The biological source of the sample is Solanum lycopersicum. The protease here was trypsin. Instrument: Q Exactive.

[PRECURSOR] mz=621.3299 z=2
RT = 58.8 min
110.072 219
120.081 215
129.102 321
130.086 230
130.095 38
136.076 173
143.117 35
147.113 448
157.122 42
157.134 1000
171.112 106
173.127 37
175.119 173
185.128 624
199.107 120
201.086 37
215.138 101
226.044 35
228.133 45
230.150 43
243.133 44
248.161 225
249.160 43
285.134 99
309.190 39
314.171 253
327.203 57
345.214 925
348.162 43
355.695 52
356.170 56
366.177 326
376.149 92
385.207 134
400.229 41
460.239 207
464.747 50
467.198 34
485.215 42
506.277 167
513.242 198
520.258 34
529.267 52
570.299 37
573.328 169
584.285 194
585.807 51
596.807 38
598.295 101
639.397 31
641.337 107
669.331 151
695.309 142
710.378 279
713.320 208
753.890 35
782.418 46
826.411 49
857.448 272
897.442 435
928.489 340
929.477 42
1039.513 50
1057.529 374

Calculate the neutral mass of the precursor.
With 1.00728 as the proton mass, (m/z − 1.00728) × 2 = 1240.645 Da.

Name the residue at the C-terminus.
K, lysine.

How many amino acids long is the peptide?
Length: 11 residues.

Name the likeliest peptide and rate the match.
#1 ALEAFHLDPTK (confidence 0.99)

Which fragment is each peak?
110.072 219 [immonium H]
120.081 215 [immonium F]
129.102 321 [y1-H2O]
130.086 230 [y1-NH3]
130.095 38 [unassigned]
136.076 173 [unassigned]
143.117 35 [unassigned]
147.113 448 [y1]
157.122 42 [unassigned]
157.134 1000 [a2]
171.112 106 [int(PT-CO)]
173.127 37 [unassigned]
175.119 173 [unassigned]
185.128 624 [b2]
199.107 120 [int(PT)]
201.086 37 [int(EA)]
215.138 101 [int(LE-CO)]
226.044 35 [unassigned]
228.133 45 [unassigned]
230.150 43 [y2-H2O]
243.133 44 [int(LE)]
248.161 225 [y2]
249.160 43 [unassigned]
285.134 99 [int(FH)]
309.190 39 [unassigned]
314.171 253 [b3]
327.203 57 [y3-H2O]
345.214 925 [y3]
348.162 43 [unassigned]
355.695 52 [y6++]
356.170 56 [int(AFH)]
366.177 326 [int(HLD)]
376.149 92 [unassigned]
385.207 134 [b4]
400.229 41 [unassigned]
460.239 207 [y4]
464.747 50 [y8++]
467.198 34 [unassigned]
485.215 42 [int(EAFH)]
506.277 167 [unassigned]
513.242 198 [int(FHLD)]
520.258 34 [y9-H2O++]
529.267 52 [y9++]
570.299 37 [unassigned]
573.328 169 [y5]
584.285 194 [unassigned]
585.807 51 [y10++]
596.807 38 [unassigned]
598.295 101 [unassigned]
639.397 31 [unassigned]
641.337 107 [a6]
669.331 151 [b6]
695.309 142 [unassigned]
710.378 279 [y6]
713.320 208 [unassigned]
753.890 35 [unassigned]
782.418 46 [b7]
826.411 49 [unassigned]
857.448 272 [y7]
897.442 435 [b8]
928.489 340 [y8]
929.477 42 [unassigned]
1039.513 50 [y9-H2O]
1057.529 374 [y9]

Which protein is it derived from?
Serine hydroxymethyltransferase (LOC101256090, A0A3Q7GNF6), residues 86 to 96.